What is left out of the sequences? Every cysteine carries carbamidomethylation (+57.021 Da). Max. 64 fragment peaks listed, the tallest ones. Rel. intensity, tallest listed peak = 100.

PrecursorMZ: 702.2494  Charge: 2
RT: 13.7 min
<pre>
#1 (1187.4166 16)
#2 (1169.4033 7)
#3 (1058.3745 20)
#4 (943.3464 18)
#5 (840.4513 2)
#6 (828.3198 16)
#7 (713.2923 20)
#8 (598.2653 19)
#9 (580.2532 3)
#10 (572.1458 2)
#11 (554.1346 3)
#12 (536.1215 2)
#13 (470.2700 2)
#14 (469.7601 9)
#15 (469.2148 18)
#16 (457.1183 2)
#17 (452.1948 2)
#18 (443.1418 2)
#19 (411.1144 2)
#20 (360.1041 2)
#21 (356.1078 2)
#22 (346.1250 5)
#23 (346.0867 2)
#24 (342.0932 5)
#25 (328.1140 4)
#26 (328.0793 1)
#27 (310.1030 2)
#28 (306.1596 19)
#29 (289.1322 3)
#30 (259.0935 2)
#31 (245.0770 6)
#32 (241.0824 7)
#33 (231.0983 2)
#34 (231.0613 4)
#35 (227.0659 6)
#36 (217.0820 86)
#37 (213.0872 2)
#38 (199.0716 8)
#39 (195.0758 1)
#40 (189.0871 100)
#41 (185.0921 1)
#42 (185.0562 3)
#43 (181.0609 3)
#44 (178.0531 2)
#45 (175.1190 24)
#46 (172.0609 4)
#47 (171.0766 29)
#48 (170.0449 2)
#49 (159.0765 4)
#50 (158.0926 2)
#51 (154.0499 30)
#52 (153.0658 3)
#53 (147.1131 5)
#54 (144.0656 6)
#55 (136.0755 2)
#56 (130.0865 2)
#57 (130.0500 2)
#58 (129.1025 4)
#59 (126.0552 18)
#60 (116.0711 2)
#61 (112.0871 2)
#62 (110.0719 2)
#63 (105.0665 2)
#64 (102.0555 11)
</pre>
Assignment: SEEDDDDEYMR (confidence 99%)
Mods: none
Precursor mass error: +0.8 ppm
Intensity explained: 71%
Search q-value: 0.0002
Assigned peaks: 102.0555 is imm(E), 112.0871 is imm(R-NH3), 136.0755 is imm(Y), 158.0926 is y1-NH3, 175.1190 is y1, 189.0871 is a2, 199.0716 is b2-H2O, 217.0820 is b2, 227.0659 is int ED-H2O, 231.0613 is int DD, 231.0983 is int EE-CO, 241.0824 is int EE-H2O, 245.0770 is int ED, 259.0935 is int EE, 289.1322 is y2-NH3, 306.1596 is y2, 328.1140 is b3-H2O, 342.0932 is int EDD-H2O, 346.0867 is int DDD, 346.1250 is b3, 360.1041 is int EDD, 443.1418 is b4-H2O, 452.1948 is y3-NH3, 580.2532 is y4-H2O, 598.2653 is y4, 713.2923 is y5, 828.3198 is y6, 943.3464 is y7, 1058.3745 is y8, 1169.4033 is y9-H2O, 1187.4166 is y9

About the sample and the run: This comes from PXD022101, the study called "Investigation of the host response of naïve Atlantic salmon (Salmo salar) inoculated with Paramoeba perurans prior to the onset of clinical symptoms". The sample under study is from Salmo salar. The sample: material: blood serum. The proteins had been digested by trypsin. Acquisition details: instrument Q Exactive, fragmentation HCD.